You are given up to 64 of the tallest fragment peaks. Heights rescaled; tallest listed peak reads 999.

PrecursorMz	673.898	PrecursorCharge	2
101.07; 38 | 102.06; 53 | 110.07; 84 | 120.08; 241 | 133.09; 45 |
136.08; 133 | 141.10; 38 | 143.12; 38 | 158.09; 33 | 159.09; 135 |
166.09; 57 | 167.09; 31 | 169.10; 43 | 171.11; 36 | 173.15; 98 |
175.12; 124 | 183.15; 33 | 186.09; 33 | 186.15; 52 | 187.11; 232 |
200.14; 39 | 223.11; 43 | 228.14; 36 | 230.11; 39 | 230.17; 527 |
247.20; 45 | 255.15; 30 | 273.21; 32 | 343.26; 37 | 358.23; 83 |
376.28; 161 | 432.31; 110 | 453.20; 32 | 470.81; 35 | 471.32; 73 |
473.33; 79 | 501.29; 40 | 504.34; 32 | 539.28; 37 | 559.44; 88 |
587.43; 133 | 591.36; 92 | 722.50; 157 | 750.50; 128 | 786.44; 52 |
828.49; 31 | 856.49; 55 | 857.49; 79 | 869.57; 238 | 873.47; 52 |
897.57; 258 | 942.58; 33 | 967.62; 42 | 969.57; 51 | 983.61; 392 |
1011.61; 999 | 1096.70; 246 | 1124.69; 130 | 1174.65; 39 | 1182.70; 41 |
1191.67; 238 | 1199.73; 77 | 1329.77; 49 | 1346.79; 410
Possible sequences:
#1 (tmt)-K(tmt)YFNIGF | fairly confident
Molecular formula: C61[13C]8H101N11[15N]2O14
Intensity explained: 59%
Cleavages seen: 6 of 6
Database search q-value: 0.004
Stretches of unproven order: none
Marked peaks:
101.07; 38 = ? | 102.06; 53 = ? | 110.07; 84 = ? | 120.08; 241 = Imm-F | 133.09; 45 = ? |
136.08; 133 = Imm-Y | 141.10; 38 = ? | 143.12; 38 = ? | 158.09; 33 = ? | 159.09; 135 = ? |
166.09; 57 = y1 | 167.09; 31 = ? | 169.10; 43 = ? | 171.11; 36 = ? | 173.15; 98 = ? |
175.12; 124 = ? | 183.15; 33 = ? | 186.09; 33 = ? | 186.15; 52 = ? | 187.11; 232 = ? |
200.14; 39 = ? | 223.11; 43 = y2 | 228.14; 36 = ? | 230.11; 39 = ? | 230.17; 527 = cleaved tag |
247.20; 45 = ? | 255.15; 30 = ? | 273.21; 32 = ? | 343.26; 37 = ? | 358.23; 83 = ? |
376.28; 161 = ? | 432.31; 110 = ? | 453.20; 32 = ? | 470.81; 35 = ? | 471.32; 73 = ? |
473.33; 79 = ? | 501.29; 40 = ? | 504.34; 32 = ? | 539.28; 37 = ? | 559.44; 88 = a1 |
587.43; 133 = b1 | 591.36; 92 = b6(2+) | 722.50; 157 = a2 | 750.50; 128 = b2 | 786.44; 52 = ? |
828.49; 31 = ? | 856.49; 55 = ? | 857.49; 79 = ? | 869.57; 238 = a3 | 873.47; 52 = ? |
897.57; 258 = b3 | 942.58; 33 = ? | 967.62; 42 = ? | 969.57; 51 = ? | 983.61; 392 = a4 |
1011.61; 999 = b4 | 1096.70; 246 = a5 | 1124.69; 130 = b5 | 1174.65; 39 = ? | 1182.70; 41 = ? |
1191.67; 238 = ? | 1199.73; 77 = ? | 1329.77; 49 = ? | 1346.79; 410 = parent

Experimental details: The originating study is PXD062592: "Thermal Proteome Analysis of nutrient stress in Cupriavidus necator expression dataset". The biological source of the sample is Cupriavidus necator H16. The sample: strain: H16; material: cells. Digestion protease: trypsin. Acquisition was done on Q Exactive. These are deconvoluted peaks, so an ion of higher charge, the precursor included, can appear at its 1+ m/z.